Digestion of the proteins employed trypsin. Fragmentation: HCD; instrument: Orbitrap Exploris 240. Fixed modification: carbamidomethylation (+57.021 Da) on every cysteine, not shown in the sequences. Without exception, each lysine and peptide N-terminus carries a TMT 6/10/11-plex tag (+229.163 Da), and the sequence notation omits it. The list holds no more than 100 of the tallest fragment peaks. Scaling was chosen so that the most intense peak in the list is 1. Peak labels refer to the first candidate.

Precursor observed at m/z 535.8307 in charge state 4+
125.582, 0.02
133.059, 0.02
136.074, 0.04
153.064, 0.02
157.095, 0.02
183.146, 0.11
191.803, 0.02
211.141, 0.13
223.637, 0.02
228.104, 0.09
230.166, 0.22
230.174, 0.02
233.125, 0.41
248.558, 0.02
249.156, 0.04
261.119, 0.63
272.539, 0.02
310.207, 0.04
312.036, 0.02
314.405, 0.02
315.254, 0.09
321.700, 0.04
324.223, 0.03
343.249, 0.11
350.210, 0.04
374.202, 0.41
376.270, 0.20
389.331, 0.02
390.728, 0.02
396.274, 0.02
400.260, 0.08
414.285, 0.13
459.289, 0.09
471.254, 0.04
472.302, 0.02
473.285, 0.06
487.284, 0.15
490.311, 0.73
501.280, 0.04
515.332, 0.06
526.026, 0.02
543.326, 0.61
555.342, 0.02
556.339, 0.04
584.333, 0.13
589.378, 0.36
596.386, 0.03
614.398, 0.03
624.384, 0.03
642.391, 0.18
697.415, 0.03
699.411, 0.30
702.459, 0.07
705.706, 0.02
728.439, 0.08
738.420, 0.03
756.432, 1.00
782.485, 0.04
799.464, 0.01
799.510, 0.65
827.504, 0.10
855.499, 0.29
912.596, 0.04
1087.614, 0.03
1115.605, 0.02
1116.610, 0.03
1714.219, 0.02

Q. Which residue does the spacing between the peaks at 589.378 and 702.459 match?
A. A gap of 113.081 fits leucine or isoleucine (L/I), residue mass 113.084.

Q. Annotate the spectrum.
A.
136.074 imm. Y
157.095 VG internal
183.146 LP-CO internal
211.141 LP internal
230.166 intact tag
233.125 PY-CO internal
261.119 PY internal
310.207 PLV internal
315.254 a1+
324.223 LLP internal
343.249 b1+
374.202 PYL internal
376.270 y1+
396.274 b2-H2O+
400.260 y5++
414.285 b2+
472.302 y2-H2O+
473.285 y2-NH3+
487.284 PYLL internal
490.311 y2+
515.332 a3+
543.326 b3+
584.333 PYLLP internal
589.378 y3+
614.398 a4+
624.384 b4-H2O+
642.391 b4+
697.415 PYLLPL internal
699.411 b5+
702.459 y4+
728.439 a6+
738.420 b6-H2O+
756.432 b6+
782.485 y5-NH3+
799.510 y5+
827.504 a7+
855.499 b7+
912.596 y6+
1087.614 a9+
1115.605 b9+
1116.610 b9+ iso1

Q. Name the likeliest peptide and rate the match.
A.
#1 IAEVGGVPYLLPLVNK, probability 90%

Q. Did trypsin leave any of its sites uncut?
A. It has none.

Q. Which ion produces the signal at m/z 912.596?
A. m/z 912.596 represents y6+, namely the last 6 residues (LPLVNK), charge 1+.

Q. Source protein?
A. Ester hydrolase C11orf54 homolog (Q91V76), residues 59 to 74; the same sequence is also encoded elsewhere (other genes: 1).

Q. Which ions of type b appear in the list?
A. b1, b2, b3, b4, b5, b6, b7 and b9.